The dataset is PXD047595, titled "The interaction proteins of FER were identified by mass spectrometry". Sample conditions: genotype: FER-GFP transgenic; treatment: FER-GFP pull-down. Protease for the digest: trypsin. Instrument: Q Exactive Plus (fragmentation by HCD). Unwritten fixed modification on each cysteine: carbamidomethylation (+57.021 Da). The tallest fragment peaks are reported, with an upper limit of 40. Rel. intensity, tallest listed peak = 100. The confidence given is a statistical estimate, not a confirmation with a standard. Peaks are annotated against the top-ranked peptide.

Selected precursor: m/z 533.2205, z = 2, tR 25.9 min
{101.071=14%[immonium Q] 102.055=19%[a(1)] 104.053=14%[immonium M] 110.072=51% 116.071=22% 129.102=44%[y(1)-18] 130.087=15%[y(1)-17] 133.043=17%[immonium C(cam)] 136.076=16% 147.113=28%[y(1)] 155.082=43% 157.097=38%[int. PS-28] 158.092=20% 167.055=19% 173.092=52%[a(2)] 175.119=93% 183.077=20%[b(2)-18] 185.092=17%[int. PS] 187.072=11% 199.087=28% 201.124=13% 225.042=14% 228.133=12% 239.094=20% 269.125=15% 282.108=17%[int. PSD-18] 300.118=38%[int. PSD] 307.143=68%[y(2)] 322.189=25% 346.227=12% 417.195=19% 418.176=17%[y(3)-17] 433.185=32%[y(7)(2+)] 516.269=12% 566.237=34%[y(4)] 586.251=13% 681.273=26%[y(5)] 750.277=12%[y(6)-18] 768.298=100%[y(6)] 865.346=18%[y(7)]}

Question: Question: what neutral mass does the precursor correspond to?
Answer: It comes to 1064.426 Da, via (m/z − 1.00728) × 2.

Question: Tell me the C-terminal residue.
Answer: Residue: lysine (K).

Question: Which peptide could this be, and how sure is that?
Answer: EAPSDMQCK (near certain, 99%)

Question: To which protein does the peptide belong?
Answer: Vesicle-associated protein 1-1 (PVA11, Q8VZ95), residues 92 to 100 (shared; other genes: 2).

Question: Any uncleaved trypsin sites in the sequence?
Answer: Missed sites: 0.